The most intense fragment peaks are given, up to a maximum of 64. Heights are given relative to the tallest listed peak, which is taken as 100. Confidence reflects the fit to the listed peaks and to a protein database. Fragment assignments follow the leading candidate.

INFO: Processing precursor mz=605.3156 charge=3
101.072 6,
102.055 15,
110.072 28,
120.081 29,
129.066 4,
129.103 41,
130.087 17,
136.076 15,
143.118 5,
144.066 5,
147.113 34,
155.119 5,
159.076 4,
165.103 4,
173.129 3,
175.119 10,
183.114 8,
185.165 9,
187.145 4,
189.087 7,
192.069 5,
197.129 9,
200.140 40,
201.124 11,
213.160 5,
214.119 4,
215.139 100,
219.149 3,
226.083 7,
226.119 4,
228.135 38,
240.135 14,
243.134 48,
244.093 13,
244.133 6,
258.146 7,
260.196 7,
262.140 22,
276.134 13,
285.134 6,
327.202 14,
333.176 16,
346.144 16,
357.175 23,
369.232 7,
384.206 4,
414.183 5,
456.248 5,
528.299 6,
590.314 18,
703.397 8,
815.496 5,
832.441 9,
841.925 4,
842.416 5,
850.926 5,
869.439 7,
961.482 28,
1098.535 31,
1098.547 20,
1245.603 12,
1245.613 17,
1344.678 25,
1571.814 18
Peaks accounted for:
* 102.06 = imm. E
* 110.07 = imm. H
* 120.08 = imm. F
* 129.10 = y1-H2O+
* 130.09 = y1-NH3+
* 147.11 = y1+
* 173.13 = int(SL-CO)
* 183.11 = int(SL-H2O)
* 185.17 = int(IV-CO)
* 200.14 = int(NI-CO)
* 201.12 = int(SL)
* 213.16 = int(IV)
* 215.14 = a2+
* 226.08 = int(EN-H2O)
* 228.14 = int(NI)
* 243.13 = b2+
* 244.09 = int(EN)
* 244.13 = y2-H2O+
* 258.15 = y5-H2O++
* 262.14 = y2+
* 285.13 = int(FH)
* 327.20 = int(NIV)
* 333.18 = y3+
* 357.18 = b3+
* 384.21 = int(VFH)
* 456.25 = int(ENIV)
* 590.31 = y6+
* 703.40 = y7+
* 832.44 = y8+
* 841.93 = y15-H2O++
* 842.42 = y15-NH3++
* 850.93 = y15++
* 961.48 = y9+
* 1098.55 = y10+
* 1245.61 = y11+
* 1344.68 = y12+
* 1571.81 = y14+
Sequence: LENIVFHEELGSLADK
Confidence: high, 99%
Mods: none
Molecular formula: C81H128N20O27
Error: -0.4 ppm
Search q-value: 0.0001
From protein: Glycine--tRNA ligase beta subunit (glyS, P54381)
Location: 346-361
Organism: Bacillus subtilis

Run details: The sample was taken from Bacillus subtilis subsp. subtilis str. 168. Recorded for this sample: strain: 168. Enzyme: trypsin. Tandem mass spectra were obtained on Q Exactive.